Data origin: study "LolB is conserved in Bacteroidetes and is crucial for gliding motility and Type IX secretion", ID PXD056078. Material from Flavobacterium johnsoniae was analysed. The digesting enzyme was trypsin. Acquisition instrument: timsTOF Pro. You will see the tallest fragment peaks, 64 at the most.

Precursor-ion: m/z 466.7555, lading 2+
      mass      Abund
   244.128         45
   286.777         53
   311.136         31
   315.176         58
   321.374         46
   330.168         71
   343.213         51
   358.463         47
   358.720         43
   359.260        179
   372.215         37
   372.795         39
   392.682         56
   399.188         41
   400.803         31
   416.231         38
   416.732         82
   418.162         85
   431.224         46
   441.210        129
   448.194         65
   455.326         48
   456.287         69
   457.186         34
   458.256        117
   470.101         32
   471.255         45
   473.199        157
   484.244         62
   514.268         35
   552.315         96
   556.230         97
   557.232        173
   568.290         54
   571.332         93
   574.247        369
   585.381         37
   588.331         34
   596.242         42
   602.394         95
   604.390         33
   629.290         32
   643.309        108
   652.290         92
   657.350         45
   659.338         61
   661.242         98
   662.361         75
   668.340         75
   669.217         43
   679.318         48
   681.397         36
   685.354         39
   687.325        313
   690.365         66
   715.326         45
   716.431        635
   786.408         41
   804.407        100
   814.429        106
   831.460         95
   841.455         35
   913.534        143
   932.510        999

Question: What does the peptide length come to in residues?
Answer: A total of 8 residues.

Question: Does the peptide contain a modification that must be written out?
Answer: No modification to report.

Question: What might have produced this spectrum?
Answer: TDNKDIVK, confident, 99%

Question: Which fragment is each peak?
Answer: precursor at 932.510 | y6 at 716.431 | b5 at 574.247 | b6 at 687.325 | y3 at 359.260 | DNKD internal at 473.199 | b4-18 at 441.210 | y7-17 at 814.429 | b5-18 at 556.230 | y5 at 602.394 | y7 at 831.460 | y4-18 at 456.287 | a6 at 659.338 | NKDI internal at 471.255 | y6^2 at 358.720 | b7 at 786.408 | y7^2 at 416.231